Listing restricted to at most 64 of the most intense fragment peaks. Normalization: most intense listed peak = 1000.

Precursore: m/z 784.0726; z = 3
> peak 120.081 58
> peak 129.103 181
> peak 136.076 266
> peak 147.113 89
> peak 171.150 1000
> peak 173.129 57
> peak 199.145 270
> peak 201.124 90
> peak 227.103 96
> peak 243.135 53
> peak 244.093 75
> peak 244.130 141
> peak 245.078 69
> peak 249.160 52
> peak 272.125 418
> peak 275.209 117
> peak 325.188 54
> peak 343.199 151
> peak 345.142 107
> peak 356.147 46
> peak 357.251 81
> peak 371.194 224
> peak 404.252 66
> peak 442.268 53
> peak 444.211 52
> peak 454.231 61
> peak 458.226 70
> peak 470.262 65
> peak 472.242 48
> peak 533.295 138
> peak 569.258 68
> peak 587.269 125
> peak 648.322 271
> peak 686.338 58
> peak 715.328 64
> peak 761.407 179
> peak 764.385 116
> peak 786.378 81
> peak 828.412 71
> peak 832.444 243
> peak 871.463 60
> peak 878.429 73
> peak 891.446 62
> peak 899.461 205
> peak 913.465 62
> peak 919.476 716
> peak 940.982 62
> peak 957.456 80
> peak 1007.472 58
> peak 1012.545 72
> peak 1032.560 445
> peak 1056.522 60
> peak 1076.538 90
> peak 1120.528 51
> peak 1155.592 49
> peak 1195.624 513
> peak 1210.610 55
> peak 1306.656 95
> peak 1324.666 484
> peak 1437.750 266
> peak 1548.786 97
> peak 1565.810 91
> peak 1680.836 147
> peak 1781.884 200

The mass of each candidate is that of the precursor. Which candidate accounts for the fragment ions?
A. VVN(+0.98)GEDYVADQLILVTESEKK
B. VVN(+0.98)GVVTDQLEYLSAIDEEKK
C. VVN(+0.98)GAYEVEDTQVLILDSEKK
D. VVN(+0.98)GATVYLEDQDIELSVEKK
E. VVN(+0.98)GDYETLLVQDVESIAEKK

B fits best.

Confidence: 99%
Peaks accounted for: 129.103 is y1-H2O+ | 136.076 is Imm-Y | 147.113 is y1+ | 171.150 is a2+ | 173.129 is int(VT-CO) | 199.145 is b2+ | 201.124 is int(VT) | 243.135 is int(LE) | 244.093 is int(DQ) | 245.078 is int(DE) | 272.125 is int(VN(+0.98)G) | 275.209 is y2+ | 343.199 is a4+ | 345.142 is int(TDQ) | 371.194 is b4+ | 404.252 is y3+ | 442.268 is a5+ | 444.211 is int(VTDQ) | 458.226 is int(TDQL) | 470.262 is b5+ | 533.295 is y4+ | 648.322 is y5+ | 761.407 is y6+ | 832.444 is y7+ | 891.446 is y15++ | 913.465 is b9+ | 919.476 is y8+ | 940.982 is y16++ | 1032.560 is y9+ | 1076.538 is y19++ | 1155.592 is b11+ | 1195.624 is y10+ | 1306.656 is y11-H2O+ | 1324.666 is y11+ | 1437.750 is y12+ | 1548.786 is y13-NH3+ | 1565.810 is y13+ | 1680.836 is y14+ | 1781.884 is y15+